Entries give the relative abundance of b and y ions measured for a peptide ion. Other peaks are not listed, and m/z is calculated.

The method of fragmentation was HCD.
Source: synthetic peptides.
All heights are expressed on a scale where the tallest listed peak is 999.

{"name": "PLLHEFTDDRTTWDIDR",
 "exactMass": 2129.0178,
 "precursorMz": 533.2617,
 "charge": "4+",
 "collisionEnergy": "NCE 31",
 "productMz": [175.119, 211.144, 231.147, 290.146, 295.668, 324.228, 369.203, 403.230, 461.287, 477.240, 518.257, 531.770, 576.606, 589.283, 590.330, 602.940, 640.634, 646.797, 678.329, 697.321, 704.336, 770.855, 805.384, 835.376, 864.405, 903.906],
 "height": [339, 158, 169, 136, 343, 30, 145, 335, 245, 46, 313, 170, 33, 787, 226, 589, 209, 437, 342, 999, 109, 661, 36, 433, 92, 130],
 "annotation": ["y1", "b2", "b4++", "y2", "b5++", "b3", "b6++", "y3", "b4", "b8++", "y4", "y8++", "b14+++", "y9++", "b5", "y14+++", "y15+++", "y10++", "y16+++", "y11++", "y5", "y12++", "y6", "y13++", "b14++", "y14++"]}

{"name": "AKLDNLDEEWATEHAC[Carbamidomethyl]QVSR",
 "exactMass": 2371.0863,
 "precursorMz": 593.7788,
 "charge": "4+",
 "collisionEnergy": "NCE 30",
 "productMz": [175.119, 181.113, 200.139, 262.151, 271.650, 313.223, 325.158, 328.192, 360.677, 361.219, 385.706, 386.849, 428.250, 429.206, 448.875, 450.227, 489.278, 493.727, 514.748, 542.293, 544.251, 573.246, 579.770, 607.788, 643.307, 649.309, 655.377, 672.809, 720.346, 737.331, 770.404, 801.852, 857.405, 859.365, 899.447, 915.907, 986.447, 1028.490, 1087.495, 1158.532, 1214.569],
 "height": [47, 3, 131, 80, 7, 31, 8, 8, 7, 52, 39, 5, 83, 290, 59, 17, 53, 104, 12, 134, 491, 7, 999, 33, 8, 124, 77, 607, 190, 145, 140, 83, 100, 68, 101, 5, 36, 138, 39, 24, 6],
 "annotation": ["y1", "y3++", "b2", "y2", "b5++", "b3", "y5++", "b6++", "y6++", "y3", "b7++", "y10+++", "b4", "y7++", "y11+++", "b8++", "y4", "y8++", "b9++", "b5", "y9++", "y14+++", "y10++", "b10++", "b11++", "y5", "b6", "y11++", "y6", "y12++", "b7", "y13++", "y7", "y14++", "b8", "y15++", "y8", "b9", "y9", "y10", "b10"]}

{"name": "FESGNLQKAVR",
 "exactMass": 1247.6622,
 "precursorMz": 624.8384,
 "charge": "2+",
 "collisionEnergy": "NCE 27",
 "productMz": [175.119, 274.187, 277.118, 345.224, 414.756, 473.319, 486.783, 488.248, 551.304, 601.378, 648.299, 714.462, 828.505, 972.559, 1074.558],
 "height": [201, 70, 283, 137, 38, 121, 999, 50, 227, 167, 49, 93, 43, 575, 70],
 "annotation": ["y1", "y2", "b2", "y3", "y7++", "y4", "y9++", "b9++", "y10++", "y5", "b6", "y6", "y7", "y9", "b10"]}

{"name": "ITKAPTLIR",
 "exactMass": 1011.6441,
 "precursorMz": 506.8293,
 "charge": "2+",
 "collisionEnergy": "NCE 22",
 "productMz": [175.119, 215.139, 343.234, 399.763, 414.271, 450.287, 599.388, 670.425, 798.520, 899.567],
 "height": [55, 177, 155, 999, 373, 495, 779, 578, 297, 42],
 "annotation": ["y1", "b2", "b3", "y7++", "b4", "y8++", "y5", "y6", "y7", "y8"]}

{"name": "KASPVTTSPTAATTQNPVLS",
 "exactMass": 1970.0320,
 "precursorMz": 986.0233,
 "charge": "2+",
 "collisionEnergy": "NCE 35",
 "productMz": [200.139, 219.134, 287.171, 415.255, 483.293, 521.282, 529.298, 556.801, 584.340, 607.325, 685.388, 721.878, 772.420, 778.899, 827.426, 970.520, 1041.557, 1112.595, 1213.642, 1314.690, 1556.792],
 "height": [150, 289, 498, 999, 489, 182, 116, 302, 239, 319, 549, 147, 796, 225, 317, 294, 784, 904, 363, 266, 152],
 "annotation": ["b2", "y2", "b3", "y4", "b5", "b11++", "y5", "b12++", "b6", "b13++", "b7", "b15++", "b8", "b16++", "b17++", "b10", "b11", "b12", "b13", "b14", "b16"]}

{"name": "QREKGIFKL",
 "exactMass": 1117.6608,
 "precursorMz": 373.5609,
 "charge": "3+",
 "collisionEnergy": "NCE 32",
 "productMz": [132.102, 260.197, 271.656, 285.167, 300.167, 356.709, 414.210, 430.243, 494.290, 542.305, 577.371, 599.326, 712.410, 859.478],
 "height": [999, 622, 54, 330, 185, 132, 399, 201, 335, 444, 132, 593, 505, 346],
 "annotation": ["y1", "y2", "b4++", "b2", "b5++", "b6++", "b3", "b7++", "b8++", "b4", "y5", "b5", "b6", "b7"]}

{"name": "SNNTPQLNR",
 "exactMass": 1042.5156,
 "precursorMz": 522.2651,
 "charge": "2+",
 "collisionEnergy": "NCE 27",
 "productMz": [175.119, 202.082, 314.182, 316.125, 417.173, 627.357, 728.405, 842.448],
 "height": [255, 179, 114, 62, 163, 999, 185, 175],
 "annotation": ["y1", "b2", "y5++", "b3", "b4", "y5", "y6", "y7"]}

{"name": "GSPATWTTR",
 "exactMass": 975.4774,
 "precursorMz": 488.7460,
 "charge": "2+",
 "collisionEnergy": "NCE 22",
 "productMz": [145.061, 175.119, 276.167, 313.151, 377.214, 414.198, 416.719, 563.294, 664.341, 735.378, 832.431],
 "height": [30, 44, 9, 25, 22, 13, 999, 73, 97, 54, 85],
 "annotation": ["b2", "y1", "y2", "b4", "y3", "b5", "y7++", "y4", "y5", "y6", "y7"]}

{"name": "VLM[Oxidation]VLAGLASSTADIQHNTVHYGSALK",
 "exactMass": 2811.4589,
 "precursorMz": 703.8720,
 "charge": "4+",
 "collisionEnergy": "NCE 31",
 "productMz": [147.113, 213.160, 360.195, 459.264, 572.348, 613.817, 638.351, 700.406, 734.389, 775.410, 791.902, 813.490, 827.421, 877.945, 921.461, 964.977, 975.526, 1000.495, 1085.548, 1121.067, 1226.628],
 "height": [148, 333, 818, 110, 84, 80, 89, 289, 235, 271, 246, 120, 496, 428, 581, 999, 112, 753, 340, 343, 265],
 "annotation": ["y1", "b2", "b3", "b4", "b5", "y11++", "y6", "b7", "y13++", "y7", "y14++", "b8", "y15++", "y16++", "y17++", "y18++", "y9", "y19++", "y21++", "y22++", "y11"]}

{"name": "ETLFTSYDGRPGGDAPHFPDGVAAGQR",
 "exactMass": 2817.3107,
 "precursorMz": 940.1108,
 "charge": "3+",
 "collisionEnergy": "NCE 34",
 "productMz": [175.119, 231.098, 431.236, 435.725, 502.273, 658.363, 773.390, 870.443, 931.456, 1017.511, 1114.017, 1154.570, 1164.541, 1238.075, 1322.660, 1496.665, 1648.783],
 "height": [323, 189, 61, 54, 66, 561, 83, 999, 290, 201, 120, 113, 165, 110, 132, 88, 75],
 "annotation": ["y1", "b2", "y4", "y9++", "y5", "y7", "y8", "y9", "y19++", "y10", "y22++", "y11", "y23++", "y24++", "y13", "b14", "y17"]}